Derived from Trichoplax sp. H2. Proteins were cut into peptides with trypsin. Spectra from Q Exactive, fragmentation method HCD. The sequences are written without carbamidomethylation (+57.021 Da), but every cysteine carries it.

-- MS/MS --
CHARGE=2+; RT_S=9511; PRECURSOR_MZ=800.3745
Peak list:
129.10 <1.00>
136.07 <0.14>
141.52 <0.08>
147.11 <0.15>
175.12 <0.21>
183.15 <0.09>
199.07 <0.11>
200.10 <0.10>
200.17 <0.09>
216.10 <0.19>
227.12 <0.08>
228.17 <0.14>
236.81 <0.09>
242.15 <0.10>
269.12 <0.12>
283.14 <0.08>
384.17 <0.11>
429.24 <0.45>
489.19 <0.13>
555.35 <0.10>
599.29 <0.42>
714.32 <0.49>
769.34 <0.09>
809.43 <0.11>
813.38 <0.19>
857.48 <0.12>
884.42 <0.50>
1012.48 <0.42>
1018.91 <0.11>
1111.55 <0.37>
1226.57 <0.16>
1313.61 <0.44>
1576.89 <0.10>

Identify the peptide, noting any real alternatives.
1. ASQSDVQAVDYFNR 0.99

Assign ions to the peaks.
- 175.12: y1
- 599.29: y4
- 714.32: y5
- 813.38: y6
- 884.42: y7
- 1012.48: y8
- 1111.55: y9
- 1226.57: y10
- 1313.61: y11
- 489.19: b5
- 269.12: b3-18
- 769.34: b8-18
- 200.10: int. QA
- 216.10: int. SQ
- 136.07: imm(Y)

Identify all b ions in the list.
b5.

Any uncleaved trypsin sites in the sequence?
None present.

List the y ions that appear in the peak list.
y1, y4, y5, y6, y7, y8, y9, y10 and y11.